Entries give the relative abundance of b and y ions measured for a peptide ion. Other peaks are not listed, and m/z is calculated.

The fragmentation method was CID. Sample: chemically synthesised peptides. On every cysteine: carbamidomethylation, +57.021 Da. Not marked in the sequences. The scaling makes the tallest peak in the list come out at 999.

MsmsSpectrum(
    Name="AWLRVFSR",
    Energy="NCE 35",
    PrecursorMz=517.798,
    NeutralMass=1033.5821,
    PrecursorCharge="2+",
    peak_list=[(175.119, 165, "y(1)+"), (254.648, 21, "y(4)++"), (258.124, 391, "b(2)+"), (262.151, 72, "y(2)+"), (332.698, 21, "y(5)++"), (371.208, 41, "b(3)+"), (387.227, 31, "b(6)++"), (389.240, 103, "y(6)++"), (409.219, 165, "y(3)+"), (430.742, 21, "b(7)++"), (482.280, 82, "y(7)++"), (508.288, 999, "y(4)+"), (527.309, 124, "b(4)+"), (626.377, 82, "b(5)+"), (664.389, 31, "y(5)+"), (773.446, 196, "b(6)+"), (777.473, 21, "y(6)+"), (860.478, 237, "b(7)+")]
)

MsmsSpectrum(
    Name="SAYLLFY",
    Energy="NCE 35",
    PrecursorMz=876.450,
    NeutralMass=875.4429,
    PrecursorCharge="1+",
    peak_list=[(322.140, 70, "b(3)+"), (329.150, 20, "y(2)+"), (435.224, 130, "b(4)+"), (442.234, 20, "y(3)+"), (548.308, 470, "b(5)+"), (555.318, 30, "y(4)+"), (695.376, 999, "b(6)+"), (718.381, 30, "y(5)+")]
)

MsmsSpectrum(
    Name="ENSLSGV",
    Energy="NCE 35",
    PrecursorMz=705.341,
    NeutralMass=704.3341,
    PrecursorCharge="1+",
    peak_list=[(244.093, 71, "b(2)+"), (262.140, 119, "y(3)+"), (331.125, 285, "b(3)+"), (375.224, 309, "y(4)+"), (444.209, 999, "b(4)+"), (462.256, 452, "y(5)+"), (531.241, 951, "b(5)+"), (588.262, 642, "b(6)+")]
)

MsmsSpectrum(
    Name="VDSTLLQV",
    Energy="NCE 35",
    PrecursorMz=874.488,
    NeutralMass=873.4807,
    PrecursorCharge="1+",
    peak_list=[(302.135, 20, "b(3)+"), (359.229, 80, "y(3)+"), (472.313, 50, "y(4)+"), (516.266, 240, "b(5)+"), (573.361, 30, "y(5)+"), (629.350, 689, "b(6)+"), (660.393, 40, "y(6)+"), (757.409, 999, "b(7)+"), (775.420, 30, "y(7)+")]
)

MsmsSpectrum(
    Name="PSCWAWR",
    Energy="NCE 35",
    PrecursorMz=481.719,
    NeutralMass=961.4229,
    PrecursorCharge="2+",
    peak_list=[(175.119, 150, "y(1)+"), (185.092, 190, "b(2)+"), (309.661, 20, "y(4)++"), (345.123, 160, "b(3)+"), (361.198, 250, "y(2)+"), (389.676, 240, "y(5)++"), (432.235, 350, "y(3)+"), (433.192, 110, "y(6)++"), (531.202, 80, "b(4)+"), (602.239, 100, "b(5)+"), (618.315, 639, "y(4)+"), (778.345, 999, "y(5)+"), (788.318, 120, "b(6)+"), (865.377, 679, "y(6)+")]
)

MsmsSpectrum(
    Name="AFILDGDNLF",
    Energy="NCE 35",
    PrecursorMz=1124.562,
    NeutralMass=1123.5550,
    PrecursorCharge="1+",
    peak_list=[(445.281, 20, "b(4)+"), (560.308, 20, "b(5)+"), (565.262, 10, "y(5)+"), (680.289, 60, "y(6)+"), (732.356, 70, "b(7)+"), (793.373, 120, "y(7)+"), (846.399, 170, "b(8)+"), (906.457, 50, "y(8)+"), (959.483, 999, "b(9)+")]
)

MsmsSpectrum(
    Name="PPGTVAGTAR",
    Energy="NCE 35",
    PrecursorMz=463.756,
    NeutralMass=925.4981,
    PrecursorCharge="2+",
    peak_list=[(175.119, 50, "y(1)+"), (195.113, 30, "b(2)+"), (238.135, 10, "y(5)++"), (246.156, 20, "y(2)+"), (252.134, 20, "b(3)+"), (347.204, 30, "y(3)+"), (353.182, 30, "b(4)+"), (366.704, 20, "y(8)++"), (404.225, 150, "y(4)+"), (415.230, 999, "y(9)++"), (452.250, 160, "b(5)+"), (475.262, 220, "y(5)+"), (523.287, 30, "b(6)+"), (574.331, 120, "y(6)+"), (580.309, 20, "b(7)+"), (675.378, 70, "y(7)+"), (681.357, 20, "b(8)+"), (732.400, 250, "y(8)+"), (752.394, 60, "b(9)+"), (829.453, 290, "y(9)+")]
)

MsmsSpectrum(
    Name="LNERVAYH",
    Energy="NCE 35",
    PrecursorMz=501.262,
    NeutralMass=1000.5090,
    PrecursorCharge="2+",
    peak_list=[(156.077, 340, "y(1)+"), (228.134, 30, "b(2)+"), (319.140, 150, "y(2)+"), (323.177, 20, "y(5)++"), (357.177, 20, "b(3)+"), (387.698, 20, "y(6)++"), (390.177, 50, "y(3)+"), (423.727, 10, "b(7)++"), (444.720, 160, "y(7)++"), (489.246, 50, "y(4)+"), (513.278, 40, "b(4)+"), (612.346, 60, "b(5)+"), (645.347, 70, "y(5)+"), (683.383, 270, "b(6)+"), (774.389, 90, "y(6)+"), (846.447, 999, "b(7)+"), (888.432, 30, "y(7)+")]
)

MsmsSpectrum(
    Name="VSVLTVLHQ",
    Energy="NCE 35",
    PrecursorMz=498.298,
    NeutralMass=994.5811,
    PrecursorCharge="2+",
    peak_list=[(147.076, 20, "y(1)+"), (187.108, 120, "b(2)+"), (248.648, 30, "y(4)++"), (284.135, 300, "y(2)+"), (286.176, 160, "b(3)+"), (355.713, 10, "y(6)++"), (397.219, 549, "y(3)+"), (399.260, 330, "b(4)+"), (405.248, 130, "y(7)++"), (425.263, 100, "b(8)++"), (448.764, 40, "y(8)++"), (597.336, 999, "y(5)+"), (599.376, 220, "b(6)+"), (710.420, 719, "y(6)+"), (712.460, 120, "b(7)+"), (809.488, 420, "y(7)+"), (849.519, 330, "b(8)+"), (896.520, 90, "y(8)+")]
)

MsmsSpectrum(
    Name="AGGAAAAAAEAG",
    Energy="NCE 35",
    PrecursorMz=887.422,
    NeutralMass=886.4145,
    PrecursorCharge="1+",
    peak_list=[(399.199, 20, "b(6)+"), (470.236, 80, "b(7)+"), (489.230, 20, "y(6)+"), (541.273, 180, "b(8)+"), (560.267, 20, "y(7)+"), (612.310, 200, "b(9)+"), (741.353, 749, "b(10)+"), (759.363, 10, "y(10)+"), (812.390, 999, "b(11)+")]
)

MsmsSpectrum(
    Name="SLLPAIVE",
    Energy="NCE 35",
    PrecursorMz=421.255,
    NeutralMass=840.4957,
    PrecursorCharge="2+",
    peak_list=[(148.060, 190, "y(1)+"), (201.123, 40, "b(2)+"), (247.129, 509, "y(2)+"), (314.207, 160, "b(3)+"), (360.213, 20, "y(3)+"), (482.297, 20, "b(5)+"), (528.303, 270, "y(5)+"), (595.381, 999, "b(6)+"), (641.387, 70, "y(6)+"), (694.450, 549, "b(7)+")]
)

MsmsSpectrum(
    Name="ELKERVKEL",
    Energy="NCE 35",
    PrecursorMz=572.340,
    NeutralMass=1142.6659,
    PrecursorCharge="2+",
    peak_list=[(243.134, 330, "b(2)+"), (261.145, 80, "y(2)+"), (371.229, 20, "b(3)+"), (378.224, 50, "b(6)++"), (387.229, 10, "y(6)++"), (389.239, 110, "y(3)+"), (442.272, 330, "b(7)++"), (451.277, 529, "y(7)++"), (488.308, 30, "y(4)+"), (500.271, 70, "b(4)+"), (506.793, 999, "b(8)++"), (507.819, 909, "y(8)++"), (644.409, 210, "y(5)+"), (656.373, 30, "b(5)+"), (755.441, 100, "b(6)+"), (773.452, 310, "y(6)+"), (883.536, 330, "b(7)+"), (901.547, 150, "y(7)+"), (1012.579, 20, "b(8)+")]
)

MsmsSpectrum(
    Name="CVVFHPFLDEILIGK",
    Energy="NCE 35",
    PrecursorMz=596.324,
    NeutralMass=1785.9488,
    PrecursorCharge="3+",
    peak_list=[(204.134, 20, "y(2)+"), (260.106, 70, "b(2)+"), (317.218, 10, "y(3)+"), (359.175, 20, "b(3)+"), (430.302, 50, "y(4)+"), (444.215, 30, "b(7)++"), (500.757, 20, "b(8)++"), (506.243, 10, "b(4)+"), (543.386, 30, "y(5)+"), (558.271, 50, "b(9)++"), (572.834, 450, "y(10)++"), (622.792, 20, "b(10)++"), (641.364, 70, "y(11)++"), (643.302, 90, "b(5)+"), (672.429, 40, "y(6)+"), (679.334, 30, "b(11)++"), (714.898, 170, "y(12)++"), (735.876, 20, "b(12)++"), (764.432, 999, "y(13)++"), (787.456, 60, "y(7)+"), (792.418, 10, "b(13)++"), (813.966, 50, "y(14)++"), (900.540, 50, "y(8)+"), (1047.609, 10, "y(9)+"), (1144.661, 80, "y(10)+")]
)